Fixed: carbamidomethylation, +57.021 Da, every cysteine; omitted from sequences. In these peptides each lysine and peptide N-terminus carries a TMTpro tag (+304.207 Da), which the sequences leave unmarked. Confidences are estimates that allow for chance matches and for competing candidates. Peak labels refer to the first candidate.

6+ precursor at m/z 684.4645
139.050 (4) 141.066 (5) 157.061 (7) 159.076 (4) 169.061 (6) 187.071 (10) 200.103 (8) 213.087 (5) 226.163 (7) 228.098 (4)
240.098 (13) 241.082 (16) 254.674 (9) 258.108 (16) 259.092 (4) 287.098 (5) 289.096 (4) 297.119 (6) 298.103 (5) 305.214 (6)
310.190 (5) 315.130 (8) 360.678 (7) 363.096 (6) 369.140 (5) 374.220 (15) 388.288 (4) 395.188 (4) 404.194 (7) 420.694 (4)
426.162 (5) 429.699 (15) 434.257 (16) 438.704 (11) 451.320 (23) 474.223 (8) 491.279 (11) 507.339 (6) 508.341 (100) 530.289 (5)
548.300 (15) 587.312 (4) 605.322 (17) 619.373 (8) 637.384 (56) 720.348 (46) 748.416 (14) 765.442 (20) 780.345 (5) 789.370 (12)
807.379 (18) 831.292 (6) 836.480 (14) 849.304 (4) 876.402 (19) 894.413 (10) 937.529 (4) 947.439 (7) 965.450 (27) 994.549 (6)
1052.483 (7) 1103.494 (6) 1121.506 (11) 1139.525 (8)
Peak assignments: 141.066 -> int SA-H2O | 159.076 -> int SA | 169.061 -> int GE-H2O | 187.071 -> int GE | 200.103 -> int AQ | 226.163 -> y1 2+ | 240.098 -> int EQ-H2O | 241.082 -> int EE-H2O | 254.674 -> y2 2+ | 258.108 -> int EQ | 259.092 -> int EE | 287.098 -> int GGGD | 289.096 -> int GAC | 297.119 -> int EQG-H2O | 305.214 -> cleaved tag | 310.190 -> y3-H2O 2+ | 315.130 -> int EQG | 363.096 -> int CSD | 374.220 -> y4-H2O 2+ | 434.257 -> b1 | 451.320 -> y1 | 491.279 -> b2 | 508.341 -> y2 | 530.289 -> b3-H2O | 548.300 -> b3 | 587.312 -> b4-H2O | 605.322 -> b4 | 619.373 -> y3-H2O | 637.384 -> y3 | 720.348 -> b5 | 748.416 -> y4-NH3 | 765.442 -> y4 | 789.370 -> b6-H2O | 807.379 -> b6 | 836.480 -> y5 | 876.402 -> b7-H2O | 894.413 -> b7 | 937.529 -> y6 | 947.439 -> b8-H2O | 965.450 -> b8 | 994.549 -> y7 | 1052.483 -> b9 | 1121.506 -> b10-H3PO4
Best hit: EGGGDSSASS[Phospho]PTEEEQEQGEIGACSDEGTAQEGK (confidence 0.45); else EGGGDSSASSPTEEEQEQGEIGACS[Phospho]DEGTAQEGK (confidence 0.30); else EGGGDSSASSPT[Phospho]EEEQEQGEIGACSDEGTAQEGK (confidence 0.20)
Protein match: MARCKS-related protein (MARCKSL1, P49006) | Taxon: Homo sapiens

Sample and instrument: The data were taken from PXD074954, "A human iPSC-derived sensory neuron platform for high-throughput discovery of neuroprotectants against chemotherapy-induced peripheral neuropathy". In terms of species, the sample is from Homo sapiens. The study builds a human iPSC-derived sensory neuron model of paclitaxel-induced axon degeneration and screens kinase inhibitors for neuroprotection, identifying STE20 kinases (MAP4K4, MINK1, TNIK) as targets. This dataset holds the 24 high-pH reversed-phase fractions of one TMTpro 18plex phosphoproteome multiplex, in which the compared conditions are mixed within each run. Protease for the digest: trypsin. MS/MS on Orbitrap Ascend, fragmentation by HCD.